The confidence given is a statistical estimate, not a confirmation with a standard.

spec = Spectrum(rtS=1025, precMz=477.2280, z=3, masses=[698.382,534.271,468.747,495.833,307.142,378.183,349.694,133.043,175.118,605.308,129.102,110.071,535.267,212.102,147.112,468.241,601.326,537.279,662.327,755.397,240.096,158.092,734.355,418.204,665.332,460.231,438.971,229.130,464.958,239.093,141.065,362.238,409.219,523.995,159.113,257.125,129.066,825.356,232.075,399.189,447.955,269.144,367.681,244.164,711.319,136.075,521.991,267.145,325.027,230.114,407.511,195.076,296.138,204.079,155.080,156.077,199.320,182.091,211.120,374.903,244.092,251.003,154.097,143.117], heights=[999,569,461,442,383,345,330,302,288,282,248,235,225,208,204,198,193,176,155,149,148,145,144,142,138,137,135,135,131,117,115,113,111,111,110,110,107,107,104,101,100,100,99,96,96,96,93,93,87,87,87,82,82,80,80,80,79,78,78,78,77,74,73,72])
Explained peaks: 534.271 y5+; 307.142 y2+; 378.183 y3+; 133.043 immonium C(cam); 605.308 y6+; 129.102 y1-H2O+; 110.071 immonium H; 147.112 y1+; 537.279 b4+; 665.332 b6+; 460.231 y4-NH3+; 409.219 b3+; 257.125 QAG internal; 825.356 b7+; 269.144 b4++; 244.164 a2+
Potential peptides:
1. [Carbamidomethyl]-TLHQAGC[Carbamidomethyl]AGVAC[Carbamidomethyl]K (uncertain, 60%)
2. TLH[Carbamidomethyl]QAGC[Carbamidomethyl]AGVAC[Carbamidomethyl]K (outside chance, 15%)
3. anything else (outside chance, 25%)
The fragments leave the site open.
Precursor neutral mass: 1428.662 Da

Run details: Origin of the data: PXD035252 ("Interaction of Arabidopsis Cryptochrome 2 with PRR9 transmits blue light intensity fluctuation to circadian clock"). Species: Arabidopsis thaliana. Conditions of this sample: genotype: PRR9:PRR9-GFP transgenic; material: seedlings; treatment: blue light 40 µmol m-2 s-1; time: 5 h blue light from ZT0 (ZT5); medium: MS medium with 3% sucrose; extract: GFP-Trap immunoprecipitation of PRR9-GFP, on-bead trypsin digest. Proteins were cut into peptides with trypsin. Acquired on Orbitrap Fusion Lumos with HCD.